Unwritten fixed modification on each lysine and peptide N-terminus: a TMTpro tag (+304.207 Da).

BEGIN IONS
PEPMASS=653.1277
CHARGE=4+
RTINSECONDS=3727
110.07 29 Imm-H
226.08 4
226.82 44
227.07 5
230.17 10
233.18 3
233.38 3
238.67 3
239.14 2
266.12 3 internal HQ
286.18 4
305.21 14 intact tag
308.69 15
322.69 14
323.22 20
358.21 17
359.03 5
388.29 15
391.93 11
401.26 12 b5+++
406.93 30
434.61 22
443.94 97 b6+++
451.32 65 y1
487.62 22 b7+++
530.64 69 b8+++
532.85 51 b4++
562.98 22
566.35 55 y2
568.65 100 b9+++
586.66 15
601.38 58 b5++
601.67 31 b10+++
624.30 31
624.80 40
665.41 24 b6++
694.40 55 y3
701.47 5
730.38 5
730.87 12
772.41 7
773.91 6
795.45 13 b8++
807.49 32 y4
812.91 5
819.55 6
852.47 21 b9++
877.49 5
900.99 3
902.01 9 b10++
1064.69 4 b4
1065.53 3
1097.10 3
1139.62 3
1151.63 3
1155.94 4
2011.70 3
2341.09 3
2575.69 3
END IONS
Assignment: LVKDHQMENVLQDK
Assignment confidence: confident
Elemental formula: C96[13C]21H196N24[15N]6O33S; Precursor mass error: -0.4 ppm; Share of listed intensity explained: 65%; Cleavages seen: 10 of 13; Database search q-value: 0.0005; Source protein: Endonuclease MutS2 (mutS, Q6MNH7); Residues: 168-181; Species: Bdellovibrio bacteriovorus; Observed mass: 2608.482 Da; Residues the ladder does not order: L1-D4

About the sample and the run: Sample from Bdellovibrio bacteriovorus HD100. The sample: strain: HD100 and K-12 MG1655; material: cell pellet; genotype: wild type; medium: Ca/HEPES buffer. The peptides come from proteins digested with trypsin. MS/MS acquired on Orbitrap Fusion Lumos.